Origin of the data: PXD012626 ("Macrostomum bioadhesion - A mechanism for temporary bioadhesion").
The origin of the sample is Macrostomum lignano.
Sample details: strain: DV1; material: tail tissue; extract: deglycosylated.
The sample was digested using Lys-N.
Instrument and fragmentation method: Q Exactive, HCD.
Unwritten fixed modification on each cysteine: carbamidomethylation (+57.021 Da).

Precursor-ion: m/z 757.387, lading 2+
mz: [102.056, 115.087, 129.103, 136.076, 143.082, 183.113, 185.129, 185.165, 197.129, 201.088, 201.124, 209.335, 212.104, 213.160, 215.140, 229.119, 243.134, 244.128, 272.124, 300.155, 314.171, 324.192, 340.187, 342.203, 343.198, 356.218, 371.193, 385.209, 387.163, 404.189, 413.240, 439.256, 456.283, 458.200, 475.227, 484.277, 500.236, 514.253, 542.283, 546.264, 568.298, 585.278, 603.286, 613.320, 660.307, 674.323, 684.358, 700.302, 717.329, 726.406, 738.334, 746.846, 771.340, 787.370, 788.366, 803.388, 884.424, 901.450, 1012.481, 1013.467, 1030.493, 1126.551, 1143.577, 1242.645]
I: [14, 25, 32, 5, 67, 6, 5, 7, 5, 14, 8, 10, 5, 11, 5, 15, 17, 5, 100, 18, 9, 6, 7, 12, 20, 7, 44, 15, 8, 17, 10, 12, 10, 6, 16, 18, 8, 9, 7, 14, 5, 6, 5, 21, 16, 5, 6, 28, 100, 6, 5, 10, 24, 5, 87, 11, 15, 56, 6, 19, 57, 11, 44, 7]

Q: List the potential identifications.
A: AAEVLELAGNAARDN
Confidence in the match: very strong, 99%

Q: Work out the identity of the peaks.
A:
- imm. E, 102.056
- a2, 115.087
- b2, 143.082
- internal-LA, 185.129
- internal-VL-CO, 185.165
- internal-AE, 201.088
- internal-EV-CO, 201.124
- internal-VL, 213.160
- internal-LE-CO, 215.140
- internal-EV, 229.119
- internal-LE, 243.134
- a3, 244.128
- b3, 272.124
- internal-AEV, 300.155
- internal-ELA, 314.171
- internal-EVL-H2O, 324.192
- internal-EVL, 342.203
- a4, 343.198
- internal-LEL, 356.218
- b4, 371.193
- y3-NH3, 387.163
- y3, 404.189
- internal-AEVL, 413.240
- a5, 456.283
- y4-NH3, 458.200
- y4, 475.227
- b5, 484.277
- y5, 546.264
- b6, 613.320
- y6, 660.307
- y7-NH3, 700.302
- y7, 717.329
- b7, 726.406
- y8-NH3, 771.340
- y8, 788.366
- y9-NH3, 884.424
- y9, 901.450
- y10-H2O, 1012.481
- y10-NH3, 1013.467
- y10, 1030.493
- y11-NH3, 1126.551
- y11, 1143.577
- y12, 1242.645

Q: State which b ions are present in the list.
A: b2, b3, b4, b5, b6 and b7.